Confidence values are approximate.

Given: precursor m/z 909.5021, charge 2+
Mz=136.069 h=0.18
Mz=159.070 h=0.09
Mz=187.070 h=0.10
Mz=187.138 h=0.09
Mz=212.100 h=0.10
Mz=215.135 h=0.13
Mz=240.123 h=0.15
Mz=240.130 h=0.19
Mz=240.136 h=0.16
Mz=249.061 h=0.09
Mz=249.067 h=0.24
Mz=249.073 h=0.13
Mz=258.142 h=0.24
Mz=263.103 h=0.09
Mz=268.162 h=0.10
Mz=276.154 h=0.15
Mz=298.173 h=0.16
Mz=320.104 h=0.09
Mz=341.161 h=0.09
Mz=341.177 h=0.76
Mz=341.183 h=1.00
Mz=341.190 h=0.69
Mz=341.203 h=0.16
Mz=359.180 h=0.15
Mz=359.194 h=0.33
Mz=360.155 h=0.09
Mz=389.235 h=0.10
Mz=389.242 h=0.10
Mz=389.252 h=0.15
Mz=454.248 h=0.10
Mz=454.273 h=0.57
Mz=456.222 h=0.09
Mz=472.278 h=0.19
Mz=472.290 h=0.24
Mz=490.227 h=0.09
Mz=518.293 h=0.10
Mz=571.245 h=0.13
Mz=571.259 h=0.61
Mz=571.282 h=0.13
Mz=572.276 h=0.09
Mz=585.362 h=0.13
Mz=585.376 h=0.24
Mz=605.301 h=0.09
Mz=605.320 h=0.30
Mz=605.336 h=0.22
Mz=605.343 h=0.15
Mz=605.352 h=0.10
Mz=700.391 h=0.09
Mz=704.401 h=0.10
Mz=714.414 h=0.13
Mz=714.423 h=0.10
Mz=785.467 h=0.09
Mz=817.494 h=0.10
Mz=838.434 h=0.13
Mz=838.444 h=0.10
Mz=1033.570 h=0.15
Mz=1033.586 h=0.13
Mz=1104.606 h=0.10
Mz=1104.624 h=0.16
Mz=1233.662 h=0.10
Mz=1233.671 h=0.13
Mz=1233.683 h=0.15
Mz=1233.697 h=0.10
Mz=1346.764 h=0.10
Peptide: [+43.0058]-TLTLLEASELVSEIEK (confidence 0.90)
Modifications: carbamylation on the N-terminus
Elemental formula: C79H136N18O30
Mass error: +12.5 ppm
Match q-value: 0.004
Protein: Uncharacterized protein (CHLRE_13g581650v5, A0A2K3D0E8)
Position in protein: 46-61
Protein's organism: Chlamydomonas reinhardtii
Observed mass: 1816.990 Da
Peak identities:
Mz=136.069 h=0.18 ann=unknown
Mz=159.070 h=0.09 ann=unknown
Mz=187.070 h=0.10 ann=unknown
Mz=187.138 h=0.09 ann=unknown
Mz=212.100 h=0.10 ann=unknown
Mz=215.135 h=0.13 ann=unknown
Mz=240.123 h=0.15 ann=unknown
Mz=240.130 h=0.19 ann=unknown
Mz=240.136 h=0.16 ann=b2-H2O
Mz=249.061 h=0.09 ann=unknown
Mz=249.067 h=0.24 ann=unknown
Mz=249.073 h=0.13 ann=unknown
Mz=258.142 h=0.24 ann=b2
Mz=263.103 h=0.09 ann=unknown
Mz=268.162 h=0.10 ann=unknown
Mz=276.154 h=0.15 ann=y2
Mz=298.173 h=0.16 ann=unknown
Mz=320.104 h=0.09 ann=unknown
Mz=341.161 h=0.09 ann=unknown
Mz=341.177 h=0.76 ann=unknown
Mz=341.183 h=1.00 ann=b3-H2O
Mz=341.190 h=0.69 ann=unknown
Mz=341.203 h=0.16 ann=unknown
Mz=359.180 h=0.15 ann=unknown
Mz=359.194 h=0.33 ann=b3
Mz=360.155 h=0.09 ann=unknown
Mz=389.235 h=0.10 ann=unknown
Mz=389.242 h=0.10 ann=y3
Mz=389.252 h=0.15 ann=unknown
Mz=454.248 h=0.10 ann=unknown
Mz=454.273 h=0.57 ann=b4-H2O
Mz=456.222 h=0.09 ann=unknown
Mz=472.278 h=0.19 ann=b4
Mz=472.290 h=0.24 ann=unknown
Mz=490.227 h=0.09 ann=unknown
Mz=518.293 h=0.10 ann=unknown
Mz=571.245 h=0.13 ann=unknown
Mz=571.259 h=0.61 ann=unknown
Mz=571.282 h=0.13 ann=unknown
Mz=572.276 h=0.09 ann=unknown
Mz=585.362 h=0.13 ann=b5
Mz=585.376 h=0.24 ann=unknown
Mz=605.301 h=0.09 ann=unknown
Mz=605.320 h=0.30 ann=y5
Mz=605.336 h=0.22 ann=unknown
Mz=605.343 h=0.15 ann=unknown
Mz=605.352 h=0.10 ann=unknown
Mz=700.391 h=0.09 ann=unknown
Mz=704.401 h=0.10 ann=unknown
Mz=714.414 h=0.13 ann=b6
Mz=714.423 h=0.10 ann=unknown
Mz=785.467 h=0.09 ann=unknown
Mz=817.494 h=0.10 ann=unknown
Mz=838.434 h=0.13 ann=unknown
Mz=838.444 h=0.10 ann=unknown
Mz=1033.570 h=0.15 ann=unknown
Mz=1033.586 h=0.13 ann=unknown
Mz=1104.606 h=0.10 ann=unknown
Mz=1104.624 h=0.16 ann=unknown
Mz=1233.662 h=0.10 ann=unknown
Mz=1233.671 h=0.13 ann=unknown
Mz=1233.683 h=0.15 ann=unknown
Mz=1233.697 h=0.10 ann=unknown
Mz=1346.764 h=0.10 ann=unknown

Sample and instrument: The sample was sourced from Chlamydomonas reinhardtii. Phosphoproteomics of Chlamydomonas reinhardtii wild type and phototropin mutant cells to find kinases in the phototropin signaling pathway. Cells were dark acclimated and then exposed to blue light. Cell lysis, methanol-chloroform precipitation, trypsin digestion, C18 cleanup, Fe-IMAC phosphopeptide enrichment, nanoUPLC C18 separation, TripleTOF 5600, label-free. The peptides result from digestion with trypsin. Instrument = TripleTOF 5600.